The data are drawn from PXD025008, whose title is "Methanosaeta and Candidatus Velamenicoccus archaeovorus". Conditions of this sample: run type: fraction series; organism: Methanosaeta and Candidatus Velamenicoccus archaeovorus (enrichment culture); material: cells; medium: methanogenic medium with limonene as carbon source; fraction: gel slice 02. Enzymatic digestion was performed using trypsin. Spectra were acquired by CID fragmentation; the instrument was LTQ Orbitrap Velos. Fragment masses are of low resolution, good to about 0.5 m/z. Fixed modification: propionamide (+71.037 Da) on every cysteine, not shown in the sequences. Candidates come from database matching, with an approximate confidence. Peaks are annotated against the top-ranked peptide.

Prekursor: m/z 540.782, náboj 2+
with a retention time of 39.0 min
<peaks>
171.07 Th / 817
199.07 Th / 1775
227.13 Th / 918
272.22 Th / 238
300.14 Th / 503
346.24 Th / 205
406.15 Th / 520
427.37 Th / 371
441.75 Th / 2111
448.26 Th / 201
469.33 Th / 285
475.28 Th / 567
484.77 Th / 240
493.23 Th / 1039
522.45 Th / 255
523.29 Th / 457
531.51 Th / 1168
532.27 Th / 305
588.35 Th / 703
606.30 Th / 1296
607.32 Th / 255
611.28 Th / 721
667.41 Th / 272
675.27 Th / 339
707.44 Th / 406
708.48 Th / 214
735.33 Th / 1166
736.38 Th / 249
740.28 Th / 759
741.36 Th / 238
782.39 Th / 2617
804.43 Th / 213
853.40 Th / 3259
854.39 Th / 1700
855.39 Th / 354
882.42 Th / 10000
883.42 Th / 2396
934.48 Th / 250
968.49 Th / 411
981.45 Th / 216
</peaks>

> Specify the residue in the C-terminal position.
Lysine (K)

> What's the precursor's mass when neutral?
In daltons, 1079.549, from (m/z − 1.00728) × 2.

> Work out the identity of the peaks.
406.15 y4, 493.23 y5 +S, 606.30 y6 +L, 735.33 y7 +E, 882.42 y8 +F, 441.75 y8^2, 981.45 y9 +V, 199.07 b2 +VV, 346.24 b3 +F, 675.27 b6 +ELS, 934.48 b9 +SGD, 171.07 a2, 531.51 precursor-H2O^2, 607.32 y6 iso1, 736.38 y7 iso1, 883.42 y8 iso1

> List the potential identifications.
VVFELSSGDK [0.99]

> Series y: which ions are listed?
y4, y5, y6, y7, y8 and y9.

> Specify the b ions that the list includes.
b2, b3, b6 and b9.

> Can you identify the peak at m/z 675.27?
Ion b6 is the peak at m/z 675.27: the first 6 residues (VVFELS), charge 1+.